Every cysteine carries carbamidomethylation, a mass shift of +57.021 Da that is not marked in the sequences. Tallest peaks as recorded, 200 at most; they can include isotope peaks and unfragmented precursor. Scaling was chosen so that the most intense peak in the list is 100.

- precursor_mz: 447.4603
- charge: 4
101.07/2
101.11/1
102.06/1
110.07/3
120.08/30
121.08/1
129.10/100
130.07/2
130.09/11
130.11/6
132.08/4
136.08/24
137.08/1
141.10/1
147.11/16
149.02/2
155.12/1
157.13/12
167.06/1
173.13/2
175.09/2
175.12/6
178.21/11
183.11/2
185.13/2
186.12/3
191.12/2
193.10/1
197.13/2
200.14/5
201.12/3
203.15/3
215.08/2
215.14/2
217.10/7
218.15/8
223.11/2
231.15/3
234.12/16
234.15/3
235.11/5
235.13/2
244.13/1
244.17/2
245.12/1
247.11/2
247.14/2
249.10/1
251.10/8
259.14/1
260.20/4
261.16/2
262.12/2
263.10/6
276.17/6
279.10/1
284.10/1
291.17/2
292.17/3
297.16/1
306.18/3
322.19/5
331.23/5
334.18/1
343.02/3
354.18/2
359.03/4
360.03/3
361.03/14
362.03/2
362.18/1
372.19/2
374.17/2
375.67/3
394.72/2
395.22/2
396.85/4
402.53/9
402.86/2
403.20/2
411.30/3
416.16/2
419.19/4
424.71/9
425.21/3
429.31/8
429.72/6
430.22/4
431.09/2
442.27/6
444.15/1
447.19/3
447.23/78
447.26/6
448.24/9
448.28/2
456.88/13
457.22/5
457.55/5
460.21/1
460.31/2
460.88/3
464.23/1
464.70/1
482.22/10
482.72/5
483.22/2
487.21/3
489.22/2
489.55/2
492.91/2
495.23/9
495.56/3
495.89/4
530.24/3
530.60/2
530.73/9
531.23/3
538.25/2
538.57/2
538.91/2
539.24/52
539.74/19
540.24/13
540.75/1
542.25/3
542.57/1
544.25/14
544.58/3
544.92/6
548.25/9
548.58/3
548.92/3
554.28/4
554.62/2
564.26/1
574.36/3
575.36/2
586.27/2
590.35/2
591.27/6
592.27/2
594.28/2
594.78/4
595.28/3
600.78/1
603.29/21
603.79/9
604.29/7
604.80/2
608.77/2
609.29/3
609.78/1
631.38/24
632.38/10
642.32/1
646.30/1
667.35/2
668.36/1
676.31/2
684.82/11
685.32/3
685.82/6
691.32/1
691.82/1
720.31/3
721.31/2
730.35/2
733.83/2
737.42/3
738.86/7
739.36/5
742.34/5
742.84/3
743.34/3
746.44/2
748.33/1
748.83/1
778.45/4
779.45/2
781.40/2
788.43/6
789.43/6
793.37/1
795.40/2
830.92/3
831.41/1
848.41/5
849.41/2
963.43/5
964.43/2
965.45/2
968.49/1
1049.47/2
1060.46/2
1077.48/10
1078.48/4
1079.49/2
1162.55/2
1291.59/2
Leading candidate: none found

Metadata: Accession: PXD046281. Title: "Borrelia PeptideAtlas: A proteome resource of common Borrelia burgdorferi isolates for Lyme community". Species sampled: Borreliella burgdorferi. The sample: run type: fraction series; strain: B31-5A4; extract: total proteome, high pH reversed-phase fractionation; fraction: fraction 4.